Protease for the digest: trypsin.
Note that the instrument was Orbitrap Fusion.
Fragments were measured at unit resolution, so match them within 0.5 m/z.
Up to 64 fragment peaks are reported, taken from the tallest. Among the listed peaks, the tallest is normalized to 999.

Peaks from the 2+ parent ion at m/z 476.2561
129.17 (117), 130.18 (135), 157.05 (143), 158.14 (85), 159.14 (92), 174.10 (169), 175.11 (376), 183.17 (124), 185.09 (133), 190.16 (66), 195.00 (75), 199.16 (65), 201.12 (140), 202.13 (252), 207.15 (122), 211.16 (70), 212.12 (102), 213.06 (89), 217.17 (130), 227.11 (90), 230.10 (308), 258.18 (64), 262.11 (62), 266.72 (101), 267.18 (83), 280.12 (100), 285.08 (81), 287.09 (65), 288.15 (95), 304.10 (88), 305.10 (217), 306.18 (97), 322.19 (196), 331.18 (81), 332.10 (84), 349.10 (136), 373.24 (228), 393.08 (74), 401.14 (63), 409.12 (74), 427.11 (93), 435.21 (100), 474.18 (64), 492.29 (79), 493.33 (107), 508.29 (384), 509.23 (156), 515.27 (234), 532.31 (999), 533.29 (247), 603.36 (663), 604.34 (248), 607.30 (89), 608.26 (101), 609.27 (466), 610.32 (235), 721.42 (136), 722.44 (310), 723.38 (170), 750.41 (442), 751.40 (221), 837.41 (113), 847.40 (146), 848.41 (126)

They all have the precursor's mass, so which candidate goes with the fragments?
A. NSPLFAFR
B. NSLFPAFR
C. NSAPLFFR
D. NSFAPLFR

D.

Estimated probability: 0.99
What each peak is:
* 174.10 = a2
* 175.11 = y1
* 185.09 = b2-NH3
* 202.13 = b2
* 266.72 = y4(2+)
* 322.19 = y2
* 331.18 = b3-H2O
* 332.10 = b3-NH3
* 349.10 = b3
* 435.21 = y3
* 515.27 = y4-NH3
* 532.31 = y4
* 533.29 = y4 M+1
* 603.36 = y5
* 604.34 = y5 M+1
* 750.41 = y6
* 751.40 = y6 M+1
* 837.41 = y7